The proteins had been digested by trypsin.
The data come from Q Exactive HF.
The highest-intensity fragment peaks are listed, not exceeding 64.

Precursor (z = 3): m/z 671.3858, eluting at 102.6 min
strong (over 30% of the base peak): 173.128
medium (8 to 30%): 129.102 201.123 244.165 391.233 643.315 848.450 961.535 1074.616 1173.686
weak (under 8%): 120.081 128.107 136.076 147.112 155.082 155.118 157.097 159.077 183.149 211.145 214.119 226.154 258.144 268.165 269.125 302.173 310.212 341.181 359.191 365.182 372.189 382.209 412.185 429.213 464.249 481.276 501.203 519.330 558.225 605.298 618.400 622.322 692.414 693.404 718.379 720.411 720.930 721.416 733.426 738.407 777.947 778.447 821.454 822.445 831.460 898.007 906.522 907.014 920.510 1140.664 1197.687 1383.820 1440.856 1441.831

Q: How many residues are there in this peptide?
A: 19 residues.

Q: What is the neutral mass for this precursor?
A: It is 2011.136 Da, since (m/z − 1.00728) × 3 gives that value.

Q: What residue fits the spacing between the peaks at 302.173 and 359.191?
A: The residue matching the gap of 57.018 is glycine (G), residue mass 57.021.

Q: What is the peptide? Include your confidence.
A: TVTGVNGPLVILDDVKFPK, probability 99%

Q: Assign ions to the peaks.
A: imm. F = 120.08 | y1-H2O = 129.10 | y1 = 147.11 | internal GP = 155.08 | internal GV = 157.10 | internal TG = 159.08 | a2 = 173.13 | internal PL-CO = 183.15 | b2 = 201.12 | internal PL = 211.15 | internal VN = 214.12 | y2-H2O = 226.15 | y2 = 244.17 | internal VTG = 258.14 | internal GPL = 268.17 | internal NGP = 269.13 | b3 = 302.17 | internal PLV = 310.21 | b4-H2O = 341.18 | b4 = 359.19 | internal TGVN = 372.19 | internal NGPL = 382.21 | y3 = 391.23 | y8 2+ = 481.28 | y4 = 519.33 | y5 = 618.40 | y12 2+ = 692.41 | y13 2+ = 720.93 | y6 = 733.43 | y14 2+ = 777.95 | y14 2+ iso1 = 778.45 | b9-H2O = 821.45 | b9-NH3 = 822.45 | y7 = 848.45 | y17-NH3 2+ = 898.01 | y17 2+ = 906.52 | b10-H2O = 920.51 | y8 = 961.54 | y9 = 1074.62 | y10 = 1173.69 | y12 = 1383.82 | y13 = 1440.86

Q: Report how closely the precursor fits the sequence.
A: m/z (calc) = 671.3857; error = +0.1 ppm.

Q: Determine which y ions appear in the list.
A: y1, y2, y3, y4, y5, y6, y7, y8, y9, y10, y12, y13, y14 and y17.

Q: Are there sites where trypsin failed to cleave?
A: Yes: after K16 (1 in all).